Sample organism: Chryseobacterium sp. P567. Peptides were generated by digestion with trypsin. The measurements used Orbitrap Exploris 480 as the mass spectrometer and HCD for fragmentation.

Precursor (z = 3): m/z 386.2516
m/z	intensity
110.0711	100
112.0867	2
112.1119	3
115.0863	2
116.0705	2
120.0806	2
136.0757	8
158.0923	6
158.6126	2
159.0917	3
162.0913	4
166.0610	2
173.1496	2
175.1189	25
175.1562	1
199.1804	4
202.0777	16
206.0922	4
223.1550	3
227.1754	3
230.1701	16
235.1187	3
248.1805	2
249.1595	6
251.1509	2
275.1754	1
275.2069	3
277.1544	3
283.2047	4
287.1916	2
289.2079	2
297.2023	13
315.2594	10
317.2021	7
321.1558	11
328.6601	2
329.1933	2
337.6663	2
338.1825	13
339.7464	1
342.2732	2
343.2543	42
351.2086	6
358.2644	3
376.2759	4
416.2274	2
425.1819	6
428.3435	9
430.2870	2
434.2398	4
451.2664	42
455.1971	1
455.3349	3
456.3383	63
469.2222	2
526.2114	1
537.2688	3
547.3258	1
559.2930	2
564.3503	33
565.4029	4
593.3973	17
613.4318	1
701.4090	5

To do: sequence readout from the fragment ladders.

The 3+ precursor at m/z 386.2516 corresponds to a neutral mass of 1155.733 Da.

Start at 19.018 (water plus a proton) and follow the y series from the C-terminus:
y1 175.1189: +156.1011 = R
y2 338.1825: +163.0636 = Y
y3 451.2664: +113.0839 = L/I
y4 564.3503: +113.0839 = L/I
y5 701.4090: +137.0587 = H
Spacing between the final y ion and MH+: 455.33 = a gap consistent with L/I + L/I, after taking off the terminal +229.16

The b series is read from the N-terminus and starts from a proton (1.007):
b1 343.2543: +342.2470 = L/I with the terminal +229.16
b2 456.3383: +113.0840 = L/I
b3 593.3973: +137.0590 = H

Match: [+229.1629]-LIHILYR, calculated mass 1155.733 Da. The steps do not tell L from I, so the letters chosen there are not shown by the ladders.

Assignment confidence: very strong
Peak assignments:
* 175.1189 = y1
* 338.1825 = y2
* 451.2664 = y3
* 564.3503 = y4
* 701.4090 = y5
* 351.2086 = y5²⁺
* 343.2543 = b1
* 456.3383 = b2
* 593.3973 = b3
* 297.2023 = b3²⁺
* 158.0923 = y1-NH3
* 321.1558 = y2-NH3
* 434.2398 = y3-NH3
* 547.3258 = y4-NH3
* 315.2594 = a1
* 428.3435 = a2
* 565.4029 = a3
* 199.1804 = internal-IL-CO
* 223.1550 = internal-IH-CO
* 227.1754 = internal-IL
* 249.1595 = internal-LY-CO
* 251.1509 = internal-IH
* 277.1544 = internal-LY
* 110.0711 = H immonium
* 112.0867 = R-NH3 immonium
* 136.0757 = Y immonium
* 230.1701 = cleaved tag